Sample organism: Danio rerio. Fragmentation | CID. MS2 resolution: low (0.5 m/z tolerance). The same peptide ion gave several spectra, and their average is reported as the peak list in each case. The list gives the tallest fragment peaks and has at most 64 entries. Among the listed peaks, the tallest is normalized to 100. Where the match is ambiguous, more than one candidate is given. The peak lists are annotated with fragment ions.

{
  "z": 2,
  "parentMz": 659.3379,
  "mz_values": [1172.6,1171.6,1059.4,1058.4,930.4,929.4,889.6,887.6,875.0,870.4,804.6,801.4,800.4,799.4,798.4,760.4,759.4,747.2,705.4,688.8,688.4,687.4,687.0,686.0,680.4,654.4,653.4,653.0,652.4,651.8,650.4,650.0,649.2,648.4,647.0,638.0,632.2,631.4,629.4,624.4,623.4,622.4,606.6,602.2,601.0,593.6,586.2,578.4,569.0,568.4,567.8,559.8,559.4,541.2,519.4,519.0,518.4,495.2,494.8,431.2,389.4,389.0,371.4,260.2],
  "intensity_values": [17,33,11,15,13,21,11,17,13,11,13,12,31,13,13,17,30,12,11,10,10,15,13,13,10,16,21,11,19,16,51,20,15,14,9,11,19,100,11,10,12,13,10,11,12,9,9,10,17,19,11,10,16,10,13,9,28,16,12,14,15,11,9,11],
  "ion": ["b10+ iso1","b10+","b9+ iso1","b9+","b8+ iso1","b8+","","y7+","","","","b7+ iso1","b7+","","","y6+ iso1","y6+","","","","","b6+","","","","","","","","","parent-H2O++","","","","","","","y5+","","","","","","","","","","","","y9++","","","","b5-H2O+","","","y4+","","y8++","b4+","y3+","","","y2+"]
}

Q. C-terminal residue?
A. K, lysine.

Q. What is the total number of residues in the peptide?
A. Its length is 11 residues.

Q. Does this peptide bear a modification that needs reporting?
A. Reportable modification: yes; cyclisation to pyroglutamate on Q1.

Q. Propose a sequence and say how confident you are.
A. Q[-17.0265]AFTQQIEELK
Conf.: 99%
Also possible: n/a

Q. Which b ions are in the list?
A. b4, b6, b7, b8, b9 and b10.

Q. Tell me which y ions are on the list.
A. y2, y3, y4, y5, y6, y7, y8 and y9.

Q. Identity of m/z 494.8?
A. m/z 494.8 is identified as y8++, representing the last 8 residues (TQQIEELK), charge 2+.